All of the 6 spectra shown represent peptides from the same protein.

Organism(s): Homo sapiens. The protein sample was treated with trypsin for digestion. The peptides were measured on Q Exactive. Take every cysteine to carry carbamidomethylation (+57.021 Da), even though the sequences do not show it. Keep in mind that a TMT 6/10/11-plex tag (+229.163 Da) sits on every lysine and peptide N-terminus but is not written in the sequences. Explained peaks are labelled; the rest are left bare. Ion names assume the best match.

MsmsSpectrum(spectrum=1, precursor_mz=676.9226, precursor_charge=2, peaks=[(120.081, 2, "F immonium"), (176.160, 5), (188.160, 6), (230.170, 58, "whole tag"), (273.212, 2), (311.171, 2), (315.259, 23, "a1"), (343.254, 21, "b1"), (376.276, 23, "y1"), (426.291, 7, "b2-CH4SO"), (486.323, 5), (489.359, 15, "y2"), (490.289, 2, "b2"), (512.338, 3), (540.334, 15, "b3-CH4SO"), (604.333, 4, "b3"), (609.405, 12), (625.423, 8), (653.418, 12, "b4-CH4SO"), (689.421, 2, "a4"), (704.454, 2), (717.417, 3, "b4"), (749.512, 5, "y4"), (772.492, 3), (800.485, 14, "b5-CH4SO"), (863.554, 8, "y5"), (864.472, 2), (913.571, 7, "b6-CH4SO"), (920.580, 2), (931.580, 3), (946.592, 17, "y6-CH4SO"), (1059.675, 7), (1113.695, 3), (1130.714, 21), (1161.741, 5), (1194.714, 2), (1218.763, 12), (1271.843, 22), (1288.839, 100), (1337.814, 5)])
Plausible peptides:
- LM(ox)NIFLK (very strong, 99%)

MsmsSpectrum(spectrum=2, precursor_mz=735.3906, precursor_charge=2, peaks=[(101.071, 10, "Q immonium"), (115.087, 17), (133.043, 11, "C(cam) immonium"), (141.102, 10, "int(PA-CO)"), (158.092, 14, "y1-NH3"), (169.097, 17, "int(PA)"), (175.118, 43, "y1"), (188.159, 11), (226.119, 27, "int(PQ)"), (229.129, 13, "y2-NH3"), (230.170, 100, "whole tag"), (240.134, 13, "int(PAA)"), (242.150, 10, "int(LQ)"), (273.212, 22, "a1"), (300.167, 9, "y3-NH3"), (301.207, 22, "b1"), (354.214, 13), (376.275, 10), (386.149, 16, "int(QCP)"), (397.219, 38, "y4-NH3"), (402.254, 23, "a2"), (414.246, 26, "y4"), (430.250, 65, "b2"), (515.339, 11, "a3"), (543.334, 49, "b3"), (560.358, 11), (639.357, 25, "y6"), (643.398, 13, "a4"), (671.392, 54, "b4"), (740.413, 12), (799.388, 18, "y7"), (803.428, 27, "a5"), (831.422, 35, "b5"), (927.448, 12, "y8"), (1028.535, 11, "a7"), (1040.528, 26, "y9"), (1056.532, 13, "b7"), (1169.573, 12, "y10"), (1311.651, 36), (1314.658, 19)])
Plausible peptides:
- AELQCPQPAAR (very strong, 99%)

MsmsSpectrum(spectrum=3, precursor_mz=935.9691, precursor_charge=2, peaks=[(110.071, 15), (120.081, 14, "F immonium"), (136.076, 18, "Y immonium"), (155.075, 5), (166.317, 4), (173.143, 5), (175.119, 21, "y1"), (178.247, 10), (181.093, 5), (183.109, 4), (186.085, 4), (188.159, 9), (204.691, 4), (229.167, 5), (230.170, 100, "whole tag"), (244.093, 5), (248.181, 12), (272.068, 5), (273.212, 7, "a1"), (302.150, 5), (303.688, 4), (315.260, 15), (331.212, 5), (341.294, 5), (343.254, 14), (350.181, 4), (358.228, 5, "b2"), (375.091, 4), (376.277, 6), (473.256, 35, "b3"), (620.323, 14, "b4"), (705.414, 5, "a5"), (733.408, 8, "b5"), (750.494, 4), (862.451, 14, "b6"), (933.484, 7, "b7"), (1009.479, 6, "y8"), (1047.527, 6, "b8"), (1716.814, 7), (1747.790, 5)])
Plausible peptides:
- AGDFLEANYMNLQR (very strong, 99%)

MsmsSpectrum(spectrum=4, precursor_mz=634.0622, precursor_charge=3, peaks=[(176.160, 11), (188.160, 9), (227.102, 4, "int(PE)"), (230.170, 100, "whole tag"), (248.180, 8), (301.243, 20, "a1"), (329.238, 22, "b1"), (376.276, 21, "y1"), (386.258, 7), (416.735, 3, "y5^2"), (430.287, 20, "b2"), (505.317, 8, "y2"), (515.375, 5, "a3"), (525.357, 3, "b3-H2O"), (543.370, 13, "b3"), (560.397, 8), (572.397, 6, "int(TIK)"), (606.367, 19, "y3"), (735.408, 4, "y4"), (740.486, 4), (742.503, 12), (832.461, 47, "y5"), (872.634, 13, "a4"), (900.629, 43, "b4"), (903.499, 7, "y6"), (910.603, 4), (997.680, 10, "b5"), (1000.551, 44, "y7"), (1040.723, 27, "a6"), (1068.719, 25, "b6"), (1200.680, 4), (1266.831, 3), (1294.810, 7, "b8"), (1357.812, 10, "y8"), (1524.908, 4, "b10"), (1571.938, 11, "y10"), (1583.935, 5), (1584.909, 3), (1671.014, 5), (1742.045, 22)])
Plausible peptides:
- VTIKPAPETEK (very strong, 99%)

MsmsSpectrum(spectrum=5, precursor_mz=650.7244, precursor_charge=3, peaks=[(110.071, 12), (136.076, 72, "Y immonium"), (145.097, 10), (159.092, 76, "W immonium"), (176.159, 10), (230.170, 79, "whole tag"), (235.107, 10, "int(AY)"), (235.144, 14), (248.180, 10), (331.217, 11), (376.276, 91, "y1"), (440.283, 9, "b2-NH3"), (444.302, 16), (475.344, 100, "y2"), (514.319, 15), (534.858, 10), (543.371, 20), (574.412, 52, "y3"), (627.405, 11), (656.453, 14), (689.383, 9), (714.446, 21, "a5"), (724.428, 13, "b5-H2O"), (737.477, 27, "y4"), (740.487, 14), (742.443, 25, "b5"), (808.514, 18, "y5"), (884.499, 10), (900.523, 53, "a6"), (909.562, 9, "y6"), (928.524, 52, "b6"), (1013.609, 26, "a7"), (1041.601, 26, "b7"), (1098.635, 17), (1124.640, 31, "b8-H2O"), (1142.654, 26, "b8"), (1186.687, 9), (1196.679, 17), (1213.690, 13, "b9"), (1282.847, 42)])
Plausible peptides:
- RAPSTWLTAYVVK (very strong, 99%)

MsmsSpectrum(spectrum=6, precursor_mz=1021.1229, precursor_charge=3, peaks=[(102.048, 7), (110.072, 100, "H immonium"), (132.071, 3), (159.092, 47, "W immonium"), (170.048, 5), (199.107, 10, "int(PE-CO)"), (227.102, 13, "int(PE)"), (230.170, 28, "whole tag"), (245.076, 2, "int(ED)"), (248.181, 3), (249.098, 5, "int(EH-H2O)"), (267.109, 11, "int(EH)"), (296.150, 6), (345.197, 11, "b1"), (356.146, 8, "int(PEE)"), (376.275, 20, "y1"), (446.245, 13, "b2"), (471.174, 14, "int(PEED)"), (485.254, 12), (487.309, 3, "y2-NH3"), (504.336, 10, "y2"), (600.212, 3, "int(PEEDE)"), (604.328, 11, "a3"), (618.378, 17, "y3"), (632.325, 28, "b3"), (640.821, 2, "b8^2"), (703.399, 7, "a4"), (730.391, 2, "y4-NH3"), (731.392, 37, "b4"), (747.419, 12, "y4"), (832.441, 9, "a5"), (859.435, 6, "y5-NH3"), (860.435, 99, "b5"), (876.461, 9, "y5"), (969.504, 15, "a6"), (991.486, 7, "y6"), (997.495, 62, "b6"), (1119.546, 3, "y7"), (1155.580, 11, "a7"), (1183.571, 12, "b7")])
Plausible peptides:
- DTWVEHWPEEDECQDEENQK (very strong, 99%)

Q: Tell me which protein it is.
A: Complement C3 (C3, P01024).